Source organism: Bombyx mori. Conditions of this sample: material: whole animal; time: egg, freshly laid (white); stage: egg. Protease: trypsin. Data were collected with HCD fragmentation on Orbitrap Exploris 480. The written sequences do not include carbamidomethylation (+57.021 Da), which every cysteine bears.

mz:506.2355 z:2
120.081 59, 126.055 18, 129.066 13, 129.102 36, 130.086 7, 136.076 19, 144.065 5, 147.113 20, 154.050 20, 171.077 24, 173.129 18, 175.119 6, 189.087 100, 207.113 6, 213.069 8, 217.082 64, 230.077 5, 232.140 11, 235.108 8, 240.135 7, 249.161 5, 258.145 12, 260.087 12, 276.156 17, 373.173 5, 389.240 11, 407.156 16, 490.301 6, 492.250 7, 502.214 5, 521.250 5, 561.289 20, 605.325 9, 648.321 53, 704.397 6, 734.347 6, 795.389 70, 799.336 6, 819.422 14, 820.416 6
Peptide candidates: {"SEFSGDIEK": 0.99}
Modifications: none | Chemical formula: C43H66N10O18 | Theoretical neutral mass: 1010.4557 Da | Mass error: +0.8 ppm | Share of listed intensity explained: 69% | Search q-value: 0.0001 | Protein match: Annexin (Anxb13, Q8WPH0) | Position in protein: 394-402 | Species: Bombyx mori | Residues whose order the peaks leave open: S1-E2, G5-D6
Interpreted peaks: {"120.081": "imm. F", "129.102": "y1-H2O+", "130.086": "y1-NH3+", "147.113": "y1+", "189.087": "a2+", "207.113": "internal FS-CO", "217.082": "b2+", "235.108": "internal FS", "258.145": "y2-H2O+", "260.087": "internal SGD", "276.156": "y2+", "373.173": "internal SGDI", "389.240": "y3+", "407.156": "internal FSGD", "561.289": "y5+", "648.321": "y6+", "795.389": "y7+"}
Looks chimeric with: AGAGVDNIDVDSAGKK, charge 3, m/z 506.26; its peaks: b2+ 129.066, y5+ 490.301, y6+ 605.325, y7+ 704.397, y8+ 819.422